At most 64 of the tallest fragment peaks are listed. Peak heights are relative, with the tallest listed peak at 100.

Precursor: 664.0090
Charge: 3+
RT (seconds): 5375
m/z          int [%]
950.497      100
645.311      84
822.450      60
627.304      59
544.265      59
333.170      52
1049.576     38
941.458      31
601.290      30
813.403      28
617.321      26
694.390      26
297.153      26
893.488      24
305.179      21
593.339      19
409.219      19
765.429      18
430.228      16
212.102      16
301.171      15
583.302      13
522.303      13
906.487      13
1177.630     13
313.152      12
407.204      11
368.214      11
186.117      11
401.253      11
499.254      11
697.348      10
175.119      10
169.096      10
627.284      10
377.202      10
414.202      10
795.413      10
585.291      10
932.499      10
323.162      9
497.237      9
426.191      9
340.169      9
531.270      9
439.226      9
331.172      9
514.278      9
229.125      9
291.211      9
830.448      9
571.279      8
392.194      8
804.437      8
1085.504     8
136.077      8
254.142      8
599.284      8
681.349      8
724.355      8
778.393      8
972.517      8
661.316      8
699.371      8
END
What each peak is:
immonium Y 136.077
int. PA 169.096
y_1 175.119
int. PN 212.102
y_2-NH3 229.125
a_2 305.179
int. PNT 313.152
b_2 333.170
y_3-NH3 392.194
y_3 409.219
b_3 430.228
y_4 522.303
b_4 544.265
y_5 593.339
a_5 617.321
b_5-H2O 627.304
b_5 645.311
y_6 694.390
b_6-H2O 724.355
y_7 765.429
y_8-H2O 804.437
b_7 813.403
y_8 822.450
y_9 893.488
y_10-H2O 932.499
b_8 941.458
y_10 950.497
y_11 1049.576
y_12 1177.630
Match: [iTRAQ4plex]-GMPNTPAQVGAGATALYAR (99%)
PTMs: an iTRAQ 4-plex tag on the N-terminus
Calculated mass: 1989.0224 Da
Taxon: Acidithiobacillus ferrooxidans
Observed mass: 1989.005 Da

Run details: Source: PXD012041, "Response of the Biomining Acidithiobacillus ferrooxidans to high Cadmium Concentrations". The sample is from Acidithiobacillus ferrooxidans ATCC 53993. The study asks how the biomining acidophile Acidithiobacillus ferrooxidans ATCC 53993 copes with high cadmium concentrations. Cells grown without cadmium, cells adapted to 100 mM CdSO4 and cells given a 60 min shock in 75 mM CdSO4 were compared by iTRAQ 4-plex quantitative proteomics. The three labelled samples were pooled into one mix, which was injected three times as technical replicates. Experimental condition: strain: ATCC 53993; material: cells; itraq mix: control (114), adapted to 100 mM CdSO4 (115), 60 min shock in 75 mM CdSO4 (116). Peptides were generated by digestion with trypsin. The instrument used was TripleTOF 5600.